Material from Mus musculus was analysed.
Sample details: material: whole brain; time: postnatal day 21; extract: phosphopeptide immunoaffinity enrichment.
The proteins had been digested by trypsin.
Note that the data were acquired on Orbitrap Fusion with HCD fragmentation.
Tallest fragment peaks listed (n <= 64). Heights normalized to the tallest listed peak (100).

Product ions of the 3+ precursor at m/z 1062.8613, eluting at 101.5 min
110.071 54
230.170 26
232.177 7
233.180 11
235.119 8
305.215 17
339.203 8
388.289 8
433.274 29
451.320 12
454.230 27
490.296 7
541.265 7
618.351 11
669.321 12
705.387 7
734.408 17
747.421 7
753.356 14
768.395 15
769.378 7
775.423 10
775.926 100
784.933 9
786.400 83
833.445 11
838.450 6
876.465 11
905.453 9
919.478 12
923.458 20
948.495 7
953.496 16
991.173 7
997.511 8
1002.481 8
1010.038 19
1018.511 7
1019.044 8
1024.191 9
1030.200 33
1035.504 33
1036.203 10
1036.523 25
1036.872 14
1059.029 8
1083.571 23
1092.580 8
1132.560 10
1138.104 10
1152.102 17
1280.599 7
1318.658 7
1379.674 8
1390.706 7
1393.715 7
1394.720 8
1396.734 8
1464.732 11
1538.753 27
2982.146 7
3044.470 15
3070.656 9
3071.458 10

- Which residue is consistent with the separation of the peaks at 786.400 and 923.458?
  A residue mass of 137.059, that of histidine (H), matches the observed gap of 137.058.

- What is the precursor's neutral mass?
  Applying (m/z − 1.00728) × 3 yields 3185.562 Da.

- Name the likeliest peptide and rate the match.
  (tmtpro)-QGGASQSDK(tmtpro)T(ph)PEELFHPLGADSQV
Probability: 0.99
Not ruled out: none

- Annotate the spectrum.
  786.400 -> y8; 923.458 -> y9; 1538.753 -> y14; 433.274 -> b1; 490.296 -> b2; 618.351 -> b4; 705.387 -> b5; 833.445 -> b6; 1035.504 -> b8; 734.408 -> b9^2; 1002.481 -> b13^2; 1059.029 -> b14^2; 1132.560 -> b15^2; 768.395 -> y8-H2O; 769.378 -> y8-NH3; 905.453 -> y9-H2O; 775.926 -> b10-H3PO4^2; 953.496 -> b13-H3PO4^2; 1010.038 -> b14-H3PO4^2; 1083.571 -> b15-H3PO4^2; 1152.102 -> b16-H3PO4^2; 1030.200 -> parent-H3PO4^3; 235.119 -> int HP; 339.203 -> int PLGA; 454.230 -> int PLGAD; 541.265 -> int PLGADS; 753.356 -> int PEELFH; 110.071 -> imm. H; 305.215 -> cleaved tag

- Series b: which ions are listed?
  b1, b2, b4, b5, b6, b8, b9, b13, b14 and b15.

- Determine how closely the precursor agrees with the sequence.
  m/z (calc) = 1062.8582; error = +2.9 ppm.

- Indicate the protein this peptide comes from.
  Solute carrier family 2, facilitated glucose transporter member 1 (Slc2a1, P17809), residues 469 to 492.

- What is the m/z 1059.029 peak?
  The ion at m/z 1059.029 is b14^2, corresponding to the first 14 residues (QGGASQSDKTPEEL), charge 2+.